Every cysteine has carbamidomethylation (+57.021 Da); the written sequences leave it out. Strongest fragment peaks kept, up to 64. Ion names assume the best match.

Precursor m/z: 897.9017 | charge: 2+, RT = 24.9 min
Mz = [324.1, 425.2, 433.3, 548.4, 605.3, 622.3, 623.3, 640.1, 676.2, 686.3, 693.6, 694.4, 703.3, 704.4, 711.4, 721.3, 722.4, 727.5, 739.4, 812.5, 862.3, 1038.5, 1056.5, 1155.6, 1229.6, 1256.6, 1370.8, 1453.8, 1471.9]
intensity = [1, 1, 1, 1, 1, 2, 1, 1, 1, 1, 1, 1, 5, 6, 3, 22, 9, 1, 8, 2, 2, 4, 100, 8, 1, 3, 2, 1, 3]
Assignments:
433.3	y_4
548.4	y_5
812.5	y_7
1056.5	y_9
1155.6	y_10
1256.6	y_11
1370.8	y_12
1471.9	y_13
425.2	b_3
739.4	b_6
1038.5	y_9-18
1453.8	y_13-18
622.3	b_5-18
721.3	b_6-18
1229.6	b_10-18
Likeliest peptide: CYTNTVPFTYDGQTK, probability 99%
Mods: only the fixed ones; Formula: C79H115N19O27S; Calculated mass: 1793.7931 Da; Precursor error: -2.3 ppm; Share of listed intensity explained: 82%; Taxon: Sus scrofa; Order taken from the database: C1-Y2, P7-F8, T9-Y10, G12-K15

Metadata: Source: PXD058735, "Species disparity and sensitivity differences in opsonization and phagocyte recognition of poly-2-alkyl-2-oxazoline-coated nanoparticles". Proteins were subjected to digestion with trypsin. Measured on LTQ Orbitrap (CID). Expect fragment mass errors of up to 0.5 m/z.